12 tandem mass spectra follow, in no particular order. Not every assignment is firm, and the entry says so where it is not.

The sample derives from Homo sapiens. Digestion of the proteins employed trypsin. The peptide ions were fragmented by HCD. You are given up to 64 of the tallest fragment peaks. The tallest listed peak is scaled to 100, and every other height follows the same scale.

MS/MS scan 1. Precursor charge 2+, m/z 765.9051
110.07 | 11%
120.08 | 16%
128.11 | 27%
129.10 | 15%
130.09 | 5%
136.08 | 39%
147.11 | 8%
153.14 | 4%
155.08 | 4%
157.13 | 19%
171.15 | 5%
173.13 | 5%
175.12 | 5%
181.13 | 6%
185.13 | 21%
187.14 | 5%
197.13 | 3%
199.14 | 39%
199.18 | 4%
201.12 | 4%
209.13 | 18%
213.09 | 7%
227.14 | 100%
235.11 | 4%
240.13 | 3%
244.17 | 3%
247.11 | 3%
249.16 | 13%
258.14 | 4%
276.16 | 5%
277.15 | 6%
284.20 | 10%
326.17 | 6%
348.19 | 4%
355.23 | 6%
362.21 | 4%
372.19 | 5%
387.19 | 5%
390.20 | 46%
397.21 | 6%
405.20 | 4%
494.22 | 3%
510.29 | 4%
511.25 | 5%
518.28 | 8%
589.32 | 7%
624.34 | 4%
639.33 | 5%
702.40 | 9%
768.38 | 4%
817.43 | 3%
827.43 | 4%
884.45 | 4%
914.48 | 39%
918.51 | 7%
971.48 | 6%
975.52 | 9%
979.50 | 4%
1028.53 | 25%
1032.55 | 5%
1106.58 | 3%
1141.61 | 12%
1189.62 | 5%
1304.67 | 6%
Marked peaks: b2 227.14; b3 390.20; a2 199.14; y8 914.48; immonium Y 136.08; a1 128.11; y9 1028.53; internal-LA 185.13; internal-LA-CO 157.13; b2-H2O 209.13; y1-H2O 129.10; internal-YI-CO 249.16; y10 1141.61; y6 702.40; y4 518.28; y1 147.11; y5 589.32; internal-PD 213.09; internal-PDL 326.17; internal-PDLA 397.21; y11 1304.67; internal-YI 277.15; y1-NH3 130.09; internal-PDLALE 639.33; y3-H2O 387.19; b3-H2O 372.19; y2 276.16; internal-PDLAL 510.29; internal-AY 235.11; a3 362.21; y2-H2O 258.14; y3 405.20; internal-AYI 348.19; y7 817.43
Proposed peptide: [Acetyl]-LAYINPDLALEEK
Confidence: very strong, 99%
Order not shown by the fragments: L1-A2

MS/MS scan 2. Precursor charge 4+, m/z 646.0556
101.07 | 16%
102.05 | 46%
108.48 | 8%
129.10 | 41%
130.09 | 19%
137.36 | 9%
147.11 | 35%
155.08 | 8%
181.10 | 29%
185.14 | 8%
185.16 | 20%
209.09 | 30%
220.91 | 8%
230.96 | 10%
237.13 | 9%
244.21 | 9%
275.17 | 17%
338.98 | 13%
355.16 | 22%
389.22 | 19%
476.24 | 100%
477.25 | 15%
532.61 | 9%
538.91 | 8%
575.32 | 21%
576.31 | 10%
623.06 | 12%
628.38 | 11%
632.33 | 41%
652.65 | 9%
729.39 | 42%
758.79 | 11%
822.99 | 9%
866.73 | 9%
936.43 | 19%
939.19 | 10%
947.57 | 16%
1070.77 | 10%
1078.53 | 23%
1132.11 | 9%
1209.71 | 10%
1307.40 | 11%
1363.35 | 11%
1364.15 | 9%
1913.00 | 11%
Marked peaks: y4 476.24; a1 102.05; y7 729.39; y1-H2O 129.10; y6 632.33; y1 147.11; b2-H2O 209.09; y5 575.32; y3 389.22; y1-NH3 130.09; y2 275.17; immonium Q 101.07; internal-HV 237.13; internal-PG 155.08
Proposed peptide: EPEC[Carbamidomethyl]IHVMRRWEGGDPGVSNQK
Confidence: strong, 90%
Order not shown by the fragments: E1-D15

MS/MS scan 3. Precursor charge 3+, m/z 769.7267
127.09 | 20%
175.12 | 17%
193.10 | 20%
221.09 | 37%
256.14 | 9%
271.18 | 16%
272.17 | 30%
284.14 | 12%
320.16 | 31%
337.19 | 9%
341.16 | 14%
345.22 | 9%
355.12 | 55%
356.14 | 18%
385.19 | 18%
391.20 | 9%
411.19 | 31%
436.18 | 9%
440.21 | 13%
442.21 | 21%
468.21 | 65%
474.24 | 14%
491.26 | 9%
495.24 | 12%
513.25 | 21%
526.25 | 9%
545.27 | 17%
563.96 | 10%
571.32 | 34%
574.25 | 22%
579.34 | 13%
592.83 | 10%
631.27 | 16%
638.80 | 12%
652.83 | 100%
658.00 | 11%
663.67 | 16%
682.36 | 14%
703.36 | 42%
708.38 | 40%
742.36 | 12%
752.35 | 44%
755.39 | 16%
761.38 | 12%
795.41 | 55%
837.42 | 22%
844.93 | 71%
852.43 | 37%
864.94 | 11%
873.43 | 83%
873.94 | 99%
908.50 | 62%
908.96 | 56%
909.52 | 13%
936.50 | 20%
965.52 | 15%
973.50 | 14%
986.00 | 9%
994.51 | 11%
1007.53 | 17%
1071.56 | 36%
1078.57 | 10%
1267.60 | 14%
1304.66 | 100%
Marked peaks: y12++ 652.83; y12 1304.66; y16++ M+1 873.94; y16++ 873.43; y15++ 844.93; y17++ 908.96; y13++ 703.36; y6 708.38; b2 221.09; y5 571.32; b3 320.16; y7 837.42; internal-GPWT 442.21; y8 936.50; a2 193.10; internal-PWT 385.19; y1 175.12; b5-NH3 545.27; y9 1007.53; internal-VK[Carbamyl] 271.18; internal-GPW 341.16; b4-NH3 474.24; internal-PW 284.14; y18++ 994.51; y10 1078.57; y18-NH3++ 986.00; internal-PW-CO 256.14; y3 345.22; b4 491.26
Proposed peptide: GYVK[Carbamyl]AGPWTPEAAVEHPEAVR
Confidence: strong, 85%
Competing matches: [Carbamyl]-GYVKAGPWTPEAAVEHPEAVR, very weak, 15%
These differ only in where the modification sits.
Order not shown by the fragments: G1-Y2, P7-W8, P10-E11, P17-E18, A19-V20

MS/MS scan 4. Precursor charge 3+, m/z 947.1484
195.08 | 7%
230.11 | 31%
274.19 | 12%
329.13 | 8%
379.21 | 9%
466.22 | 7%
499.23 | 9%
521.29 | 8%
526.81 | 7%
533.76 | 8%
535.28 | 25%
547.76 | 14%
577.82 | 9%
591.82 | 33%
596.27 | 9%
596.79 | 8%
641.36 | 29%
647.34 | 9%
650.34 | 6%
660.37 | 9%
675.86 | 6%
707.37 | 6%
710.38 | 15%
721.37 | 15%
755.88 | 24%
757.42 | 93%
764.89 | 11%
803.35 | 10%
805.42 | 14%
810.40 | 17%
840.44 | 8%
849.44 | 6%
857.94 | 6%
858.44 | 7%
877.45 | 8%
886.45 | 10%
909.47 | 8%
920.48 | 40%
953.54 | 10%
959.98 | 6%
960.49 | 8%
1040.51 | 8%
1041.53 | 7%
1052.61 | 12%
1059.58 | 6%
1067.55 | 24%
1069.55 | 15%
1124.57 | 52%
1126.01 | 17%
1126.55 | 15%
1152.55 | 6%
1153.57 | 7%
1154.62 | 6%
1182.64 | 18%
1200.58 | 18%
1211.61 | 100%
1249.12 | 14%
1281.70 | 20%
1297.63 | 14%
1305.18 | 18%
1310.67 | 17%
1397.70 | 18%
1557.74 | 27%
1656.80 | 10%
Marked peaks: y11 1211.61; y7 757.42; y10 1124.57; y8 920.48; b10++ 591.82; b2 230.11; b11++ 641.36; y14 1557.74; b9++ 535.28; y9 1067.55; b13-H2O++ 755.88; b11 1281.70; y23++ 1305.18; b10 1182.64; y13 1397.70; y12 1310.67; b9 1069.55; b12++ 721.37; b14-H2O++ 805.42; y2 274.19; b13++ 764.89; y15 1656.80; b16++ 886.45; y7++ 379.21; y6 660.37; b17++ M+1 960.49; b16-H2O++ 877.45; b15++ M+1 858.44; b17++ 959.98; b15++ 857.94
Proposed peptide: TQPLQHHNLLVC[Carbamidomethyl]SVSGFYPGSIEVR as its M+1 isotope
Confidence: strong, 90%
Order not shown by the fragments: T1-Q2, P3-L9, G20-E23, V24-R25

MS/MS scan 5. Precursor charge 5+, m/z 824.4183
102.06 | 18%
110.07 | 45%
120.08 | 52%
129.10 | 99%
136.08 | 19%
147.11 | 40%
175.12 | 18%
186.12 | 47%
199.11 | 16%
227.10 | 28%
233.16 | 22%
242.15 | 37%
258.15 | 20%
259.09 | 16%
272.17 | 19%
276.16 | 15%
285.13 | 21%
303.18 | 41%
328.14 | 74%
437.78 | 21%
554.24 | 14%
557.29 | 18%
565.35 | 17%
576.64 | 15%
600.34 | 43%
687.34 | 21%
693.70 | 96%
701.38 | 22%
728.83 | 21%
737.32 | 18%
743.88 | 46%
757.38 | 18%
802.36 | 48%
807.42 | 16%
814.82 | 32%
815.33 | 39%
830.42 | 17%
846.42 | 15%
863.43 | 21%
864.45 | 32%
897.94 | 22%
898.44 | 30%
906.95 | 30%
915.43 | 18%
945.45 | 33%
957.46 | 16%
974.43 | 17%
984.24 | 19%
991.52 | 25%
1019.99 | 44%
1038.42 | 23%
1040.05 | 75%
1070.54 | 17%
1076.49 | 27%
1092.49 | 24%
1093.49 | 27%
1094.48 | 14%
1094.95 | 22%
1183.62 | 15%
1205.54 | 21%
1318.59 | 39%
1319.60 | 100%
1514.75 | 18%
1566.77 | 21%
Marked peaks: y1-H2O 129.10; y18+++ 693.70; y18++ 1040.05; b2 186.12; b19++ 1019.99; y5 600.34; y1 147.11; y8 945.45; b17++ 906.95; b17-H2O++ M+1 898.44; y9 1076.49; y17++ 991.52; b17-H2O++ 897.94; y6 701.38; b16++ 863.43; y10 1205.54; y2-H2O 258.15; immonium E 102.06; y13 1514.75; b5 557.29; internal-PPNKK 565.35; b10 1070.54; y7 830.42; b9 957.46; b11 1183.62; y2 276.16
Proposed peptide: GKEELAEAEIIKDSPDSPEPPNKKPLVEMDETPQVEK as its M+1 isotope
Confidence: strong, 90%
Order not shown by the fragments: G1-K2, E3-L5, A6-E9, K12-D16, P18-E19, P21-K24, P25-V27, P33-V35

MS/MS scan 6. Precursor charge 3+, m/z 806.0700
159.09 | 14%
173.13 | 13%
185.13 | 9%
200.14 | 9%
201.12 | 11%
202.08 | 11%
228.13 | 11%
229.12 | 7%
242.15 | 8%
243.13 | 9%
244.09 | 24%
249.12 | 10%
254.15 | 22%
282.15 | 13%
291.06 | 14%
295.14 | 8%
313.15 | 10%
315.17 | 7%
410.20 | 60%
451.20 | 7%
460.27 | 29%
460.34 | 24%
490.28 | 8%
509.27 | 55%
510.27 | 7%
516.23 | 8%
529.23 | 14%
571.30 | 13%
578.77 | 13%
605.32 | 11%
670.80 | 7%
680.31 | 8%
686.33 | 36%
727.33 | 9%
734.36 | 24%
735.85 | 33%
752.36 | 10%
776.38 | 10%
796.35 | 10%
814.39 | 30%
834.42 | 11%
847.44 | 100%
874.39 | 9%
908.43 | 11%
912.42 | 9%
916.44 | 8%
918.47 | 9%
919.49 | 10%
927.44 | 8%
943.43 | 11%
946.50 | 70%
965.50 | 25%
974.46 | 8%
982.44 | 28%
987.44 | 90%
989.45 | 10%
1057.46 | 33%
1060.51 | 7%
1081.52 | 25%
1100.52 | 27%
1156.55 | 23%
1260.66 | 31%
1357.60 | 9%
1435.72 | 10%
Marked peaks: y7 847.44; y8 946.50; b5 686.33; b12++ 735.85; b8 1057.46; y11 1260.66; b6 814.39; y6 734.36; internal-N[Deamidated]Q 244.09; b9 1156.55; immonium W 159.09; b8++ 529.23; b4 571.30; b9++ 578.77; internal-SN 202.08; internal-NL 228.13; b7 943.43; y5 605.32; internal-VE-CO 201.12; b13-H2O++ 776.38; b12-NH3++ 727.33; b11 1357.60; internal-NL-CO 200.14; internal-IE 243.13; y4 490.28; internal-VE 229.12; b11-NH3++ 670.80
Proposed peptide: WRVEN[Deamidated]QENVSNLVIEDTELK
Confidence: strong, 95%
Order not shown by the fragments: W1-E4, S10-N11, T17-K20

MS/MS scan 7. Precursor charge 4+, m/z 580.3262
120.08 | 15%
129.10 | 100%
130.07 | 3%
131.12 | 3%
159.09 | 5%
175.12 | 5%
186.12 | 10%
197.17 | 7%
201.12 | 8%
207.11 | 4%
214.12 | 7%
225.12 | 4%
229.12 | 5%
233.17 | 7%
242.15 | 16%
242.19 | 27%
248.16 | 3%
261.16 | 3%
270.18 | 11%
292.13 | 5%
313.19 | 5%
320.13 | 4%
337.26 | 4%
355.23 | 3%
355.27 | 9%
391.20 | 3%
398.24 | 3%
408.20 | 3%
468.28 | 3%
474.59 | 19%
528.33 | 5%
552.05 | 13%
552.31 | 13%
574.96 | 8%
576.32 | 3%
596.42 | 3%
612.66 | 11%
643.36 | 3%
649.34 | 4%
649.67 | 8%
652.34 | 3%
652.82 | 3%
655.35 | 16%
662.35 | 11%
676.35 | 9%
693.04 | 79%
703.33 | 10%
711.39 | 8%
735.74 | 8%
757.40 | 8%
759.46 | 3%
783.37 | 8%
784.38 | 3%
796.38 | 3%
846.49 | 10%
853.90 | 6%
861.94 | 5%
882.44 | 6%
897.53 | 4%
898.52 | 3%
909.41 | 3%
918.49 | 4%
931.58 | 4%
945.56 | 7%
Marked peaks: y17+++ 693.04; b2 242.19; y12+++ 474.59; internal-LQ 242.15; y16+++ 655.35; immonium F 120.08; y18++++ 552.05; y18++++ M+1 552.31; y15+++ 612.66; y3-H2O++ 186.12; b3 355.27; y14+++ 574.96; y12++ 711.39; y18+++ 735.74; internal-SI 201.12; b4-H2O++ 233.17; y1 175.12; immonium W 159.09; y14++ 861.94; b7 897.53; b3-H2O 337.26; y15++ 918.49; internal-LQI 355.23; b5 596.42; y7++ 468.28
Proposed peptide: IKLQIWDTAGQERFRSITR
Confidence: weak, 45%
Competing matches: IKLQLWDTAGQERFRSITR, weak, 45%
Mass alone cannot separate the I and L versions.

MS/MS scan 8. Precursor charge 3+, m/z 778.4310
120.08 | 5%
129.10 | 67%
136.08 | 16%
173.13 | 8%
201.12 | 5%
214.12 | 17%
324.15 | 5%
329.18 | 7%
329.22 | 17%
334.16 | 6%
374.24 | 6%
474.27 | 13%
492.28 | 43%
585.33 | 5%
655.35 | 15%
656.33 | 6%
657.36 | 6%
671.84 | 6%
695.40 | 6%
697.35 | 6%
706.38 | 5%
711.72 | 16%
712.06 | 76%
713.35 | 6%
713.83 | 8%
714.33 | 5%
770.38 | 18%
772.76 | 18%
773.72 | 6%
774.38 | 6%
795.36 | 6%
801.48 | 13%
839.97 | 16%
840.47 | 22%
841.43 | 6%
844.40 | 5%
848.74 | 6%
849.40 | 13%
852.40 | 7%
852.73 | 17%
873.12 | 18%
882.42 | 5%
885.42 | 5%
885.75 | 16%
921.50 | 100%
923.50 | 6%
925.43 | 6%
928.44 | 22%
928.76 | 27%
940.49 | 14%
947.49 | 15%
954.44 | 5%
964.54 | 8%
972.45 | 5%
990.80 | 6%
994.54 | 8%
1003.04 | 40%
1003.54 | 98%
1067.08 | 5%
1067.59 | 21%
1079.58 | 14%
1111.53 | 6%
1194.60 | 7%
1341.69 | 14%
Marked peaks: y17++ 921.50; y1-H2O 129.10; b4 492.28; y18++ 1003.04; b15++ M+1 840.47; prec-NH3+++ 772.76; y7 770.38; b3 329.22; b15++ 839.97; immonium Y 136.08; y19+++ 711.72; y6 655.35; y9 940.49; b4-H2O 474.27; a2 173.13; y8 841.43; y3 374.24; y19++ 1067.08; b2 201.12
Proposed peptide: SLKYPYVAVMLKVADHSGQVK
Confidence: strong, 90%
Order not shown by the fragments: S1-L2, P5-K12, H16-G18, Q19-K21

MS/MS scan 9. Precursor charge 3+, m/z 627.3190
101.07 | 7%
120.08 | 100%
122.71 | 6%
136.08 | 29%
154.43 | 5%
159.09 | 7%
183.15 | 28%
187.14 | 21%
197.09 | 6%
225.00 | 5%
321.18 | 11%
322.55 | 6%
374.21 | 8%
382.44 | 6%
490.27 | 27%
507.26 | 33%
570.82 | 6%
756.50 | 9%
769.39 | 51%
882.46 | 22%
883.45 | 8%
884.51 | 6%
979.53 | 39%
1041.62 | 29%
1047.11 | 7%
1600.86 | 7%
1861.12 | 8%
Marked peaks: immonium F 120.08; y6 769.39; y8 979.53; y4 507.26; immonium Y 136.08; y8++ 490.27; y3 321.18; immonium W 159.09; immonium Q 101.07
Proposed peptide: YSQFINFPIYVWSSK as its M+1 isotope
Confidence: strong, 90%
Order not shown by the fragments: Y1-F7, P8-I9, Y10-V11, S13-K15

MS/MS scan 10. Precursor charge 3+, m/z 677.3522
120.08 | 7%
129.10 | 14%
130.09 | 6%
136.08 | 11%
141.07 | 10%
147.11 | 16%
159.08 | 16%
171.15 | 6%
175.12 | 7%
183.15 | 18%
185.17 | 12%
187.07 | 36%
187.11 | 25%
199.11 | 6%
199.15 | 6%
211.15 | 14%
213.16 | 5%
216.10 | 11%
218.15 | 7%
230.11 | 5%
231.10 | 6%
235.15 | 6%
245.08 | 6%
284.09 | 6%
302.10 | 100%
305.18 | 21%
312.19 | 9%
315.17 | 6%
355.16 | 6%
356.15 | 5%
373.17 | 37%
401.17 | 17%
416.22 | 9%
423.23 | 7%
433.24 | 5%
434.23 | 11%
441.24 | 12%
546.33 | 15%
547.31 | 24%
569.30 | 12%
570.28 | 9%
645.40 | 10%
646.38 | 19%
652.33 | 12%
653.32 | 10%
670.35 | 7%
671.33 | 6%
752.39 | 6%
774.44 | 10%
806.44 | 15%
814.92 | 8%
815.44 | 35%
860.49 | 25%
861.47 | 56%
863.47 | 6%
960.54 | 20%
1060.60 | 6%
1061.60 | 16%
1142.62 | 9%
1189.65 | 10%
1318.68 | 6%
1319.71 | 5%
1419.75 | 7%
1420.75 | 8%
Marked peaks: b3 302.10; y8 861.47; a4 373.17; b2 187.07; y15++ 815.44; internal-VS 187.11; y5 547.31; y3 305.18; y9 960.54; y6 646.38; internal-PL-CO 183.15; b4 401.17; a2 159.08; y1 147.11; y10 1061.60; y15-H2O++ 806.44; y1-H2O 129.10; internal-PL 211.15; internal-PLTE 441.24; internal-VL-CO 185.17; internal-PLTEQ 569.30; internal-SQ 216.10; y4 434.23; y7 774.44; y11 1189.65; internal-PLT 312.19; y4-H2O 416.22; y13 M+1 1420.75; y13 1419.75; y2 218.15; internal-PLTEQT 670.35; y12 1318.68; y1-NH3 130.09; internal-VSQ 315.17; internal-TE 231.10; internal-ED 245.08; b3-H2O 284.09; internal-VL 213.16; internal-QT 230.11
Proposed peptide: GEDVPLTEQTVSQVLQ[Deamidated]SAK
Confidence: moderate, 75%
Competing matches: GEDVPLTEQTVSQ[Deamidated]VLQSAK, very weak, 25%
These differ only in where the modification sits.

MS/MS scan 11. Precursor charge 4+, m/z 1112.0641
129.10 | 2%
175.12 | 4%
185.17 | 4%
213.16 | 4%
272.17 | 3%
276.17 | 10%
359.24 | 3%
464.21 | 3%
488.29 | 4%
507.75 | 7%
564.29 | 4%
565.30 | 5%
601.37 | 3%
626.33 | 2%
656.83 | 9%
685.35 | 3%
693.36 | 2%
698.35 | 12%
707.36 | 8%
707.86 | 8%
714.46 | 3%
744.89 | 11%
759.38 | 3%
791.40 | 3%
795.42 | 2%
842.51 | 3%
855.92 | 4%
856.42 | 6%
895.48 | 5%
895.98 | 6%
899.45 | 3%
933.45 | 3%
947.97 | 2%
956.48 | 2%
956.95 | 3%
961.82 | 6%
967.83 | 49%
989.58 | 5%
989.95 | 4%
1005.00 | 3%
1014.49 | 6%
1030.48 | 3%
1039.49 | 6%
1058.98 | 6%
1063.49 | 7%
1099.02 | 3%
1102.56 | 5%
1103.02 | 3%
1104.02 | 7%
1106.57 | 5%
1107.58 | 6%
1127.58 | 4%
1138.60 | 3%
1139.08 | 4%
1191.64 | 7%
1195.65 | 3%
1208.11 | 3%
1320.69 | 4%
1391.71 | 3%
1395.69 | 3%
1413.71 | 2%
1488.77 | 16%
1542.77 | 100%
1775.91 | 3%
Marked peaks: y25+++ 967.83; y13 1488.77; y13++ 744.89; y10 1191.64; y8 989.58; y11 1320.69; y1 175.12; y4 488.29; y20++ 1138.60; y6 714.46; y5 601.37; y20+++ 759.38; y3 359.24; y7 842.51; y12 1391.71; y14++ 795.42
Proposed peptide: NKYIPQQDALEDKIVEFHHNHIGQTPAESDFQLLEIAR as its M+1 isotope
Confidence: moderate, 75%
Competing matches: N[Deamidated]KYIPQQDALEDKIVEFHHNHIGQTPAESDFQLLEIAR, very weak, 5%

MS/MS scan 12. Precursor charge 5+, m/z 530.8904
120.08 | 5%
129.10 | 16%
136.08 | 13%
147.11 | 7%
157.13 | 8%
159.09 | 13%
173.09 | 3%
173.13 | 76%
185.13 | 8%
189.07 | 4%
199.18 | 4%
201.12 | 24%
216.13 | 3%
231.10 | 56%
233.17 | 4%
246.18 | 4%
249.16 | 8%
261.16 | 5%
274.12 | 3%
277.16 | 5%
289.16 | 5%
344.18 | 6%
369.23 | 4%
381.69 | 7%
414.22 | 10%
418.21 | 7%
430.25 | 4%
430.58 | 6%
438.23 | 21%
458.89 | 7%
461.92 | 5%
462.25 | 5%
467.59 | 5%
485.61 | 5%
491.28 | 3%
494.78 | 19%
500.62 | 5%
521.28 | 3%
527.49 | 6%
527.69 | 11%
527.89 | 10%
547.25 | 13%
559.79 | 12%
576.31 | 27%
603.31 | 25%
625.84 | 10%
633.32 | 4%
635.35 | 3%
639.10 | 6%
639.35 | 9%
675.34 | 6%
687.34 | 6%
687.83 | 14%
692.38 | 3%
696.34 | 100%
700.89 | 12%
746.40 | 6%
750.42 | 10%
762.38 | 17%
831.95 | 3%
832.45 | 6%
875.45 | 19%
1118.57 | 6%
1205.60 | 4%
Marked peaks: y10++ 576.31; y8++ 438.23; y9++ 494.78; y8 875.45; y7 762.38; immonium Y 136.08; y5 547.25; b13++ 700.89; prec-NH3^5 M+1 527.69; y11++ 625.84; b14++ 750.42; prec-NH3^5 M+2 527.89; y7++ 381.69; y4 418.21; prec-NH3^5 527.49; b15++ M+1 832.45; y6 675.34; y3 289.16; b13+++ 467.59; b14+++ 500.62; b13-NH3++ 692.38; b15++ 831.95
Proposed peptide: PGSIKPHQKVEAQVYILSKEEGGR
Confidence: strong, 90%
Order not shown by the fragments: P1-Q13, G22-R24